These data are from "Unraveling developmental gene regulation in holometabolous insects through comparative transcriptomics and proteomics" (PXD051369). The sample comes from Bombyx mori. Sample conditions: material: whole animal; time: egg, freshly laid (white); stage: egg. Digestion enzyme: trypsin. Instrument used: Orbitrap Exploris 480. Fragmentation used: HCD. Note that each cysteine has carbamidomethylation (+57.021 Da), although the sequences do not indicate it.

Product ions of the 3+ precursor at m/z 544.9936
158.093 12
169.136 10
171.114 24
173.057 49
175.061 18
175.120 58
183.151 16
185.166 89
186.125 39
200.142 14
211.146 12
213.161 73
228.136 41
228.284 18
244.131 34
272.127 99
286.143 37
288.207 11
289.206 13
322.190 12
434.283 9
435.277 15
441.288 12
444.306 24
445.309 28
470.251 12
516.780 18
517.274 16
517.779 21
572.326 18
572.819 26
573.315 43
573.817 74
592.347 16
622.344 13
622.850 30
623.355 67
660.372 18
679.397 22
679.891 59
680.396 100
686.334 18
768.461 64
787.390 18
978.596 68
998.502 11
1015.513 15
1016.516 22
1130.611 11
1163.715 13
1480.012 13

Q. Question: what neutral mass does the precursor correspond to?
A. Using (m/z − 1.00728) × 3, the mass is 1631.959 Da.

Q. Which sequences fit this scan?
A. GLDAIGKPLPVHLFR
Est. probability: 0.99
Not ruled out: n/a

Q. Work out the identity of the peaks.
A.
175.12 → y1
322.19 → y2
435.28 → y3
572.33 → y4
768.46 → y6
978.60 → y8
1163.72 → y10
171.11 → b2
286.14 → b3
158.09 → y1-NH3

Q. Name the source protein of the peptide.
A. Angiotensin-converting enzyme (A0A8R2LUS0), residues 246 to 260.

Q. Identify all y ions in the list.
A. y1, y2, y3, y4, y6, y8 and y10.

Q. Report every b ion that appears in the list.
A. b2 and b3.

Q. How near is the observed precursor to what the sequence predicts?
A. The deviation from the calculated m/z of 544.9910 is +4.8 ppm.